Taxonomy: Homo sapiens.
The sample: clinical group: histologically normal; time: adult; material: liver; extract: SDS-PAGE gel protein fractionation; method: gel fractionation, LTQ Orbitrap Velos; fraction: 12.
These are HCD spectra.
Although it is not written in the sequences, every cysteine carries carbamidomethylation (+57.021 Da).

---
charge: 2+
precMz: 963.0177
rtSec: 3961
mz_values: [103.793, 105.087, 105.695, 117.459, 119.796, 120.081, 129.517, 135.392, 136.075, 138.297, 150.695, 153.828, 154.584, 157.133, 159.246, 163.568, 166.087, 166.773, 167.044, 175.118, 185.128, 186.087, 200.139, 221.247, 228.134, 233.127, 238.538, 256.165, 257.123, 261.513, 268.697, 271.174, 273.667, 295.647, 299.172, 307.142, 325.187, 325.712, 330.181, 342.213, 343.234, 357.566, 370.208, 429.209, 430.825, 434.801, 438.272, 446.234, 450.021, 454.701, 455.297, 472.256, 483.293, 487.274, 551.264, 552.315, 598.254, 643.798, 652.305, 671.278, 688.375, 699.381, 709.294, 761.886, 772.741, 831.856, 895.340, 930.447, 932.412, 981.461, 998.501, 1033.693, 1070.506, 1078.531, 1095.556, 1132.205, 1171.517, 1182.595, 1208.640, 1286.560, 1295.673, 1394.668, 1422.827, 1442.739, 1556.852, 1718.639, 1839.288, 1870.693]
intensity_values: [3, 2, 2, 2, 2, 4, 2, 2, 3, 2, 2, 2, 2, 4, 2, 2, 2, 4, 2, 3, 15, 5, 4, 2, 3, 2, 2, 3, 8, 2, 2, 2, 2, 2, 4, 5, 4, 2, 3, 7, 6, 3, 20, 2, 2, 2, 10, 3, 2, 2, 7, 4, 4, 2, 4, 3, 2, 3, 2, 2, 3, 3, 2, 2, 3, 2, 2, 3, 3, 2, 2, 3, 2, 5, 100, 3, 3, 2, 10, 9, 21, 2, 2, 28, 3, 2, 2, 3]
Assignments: 120.08 -> F immonium, 136.08 -> Y immonium, 157.13 -> a2, 175.12 -> y1, 185.13 -> b2, 186.09 -> internal AN, 200.14 -> internal NI-28, 228.13 -> internal NI, 256.17 -> b3, 257.12 -> internal QQ, 299.17 -> internal ANI, 342.21 -> a4, 370.21 -> b4, 455.30 -> a5, 483.29 -> b5, 688.38 -> y6, 699.38 -> b7-18, 998.50 -> y8, 1078.53 -> y9-17, 1095.56 -> y9, 1208.64 -> y10, 1295.67 -> y11, 1442.74 -> y12
Best hit: IAANIFSIPYFQQTGVR
Confidence: 99%
Precursor error: +0.1 ppm
Cleavages seen: 10 of 16
From protein: Phosphoglucomutase-1 (PGM1, P36871)
Location: 313-329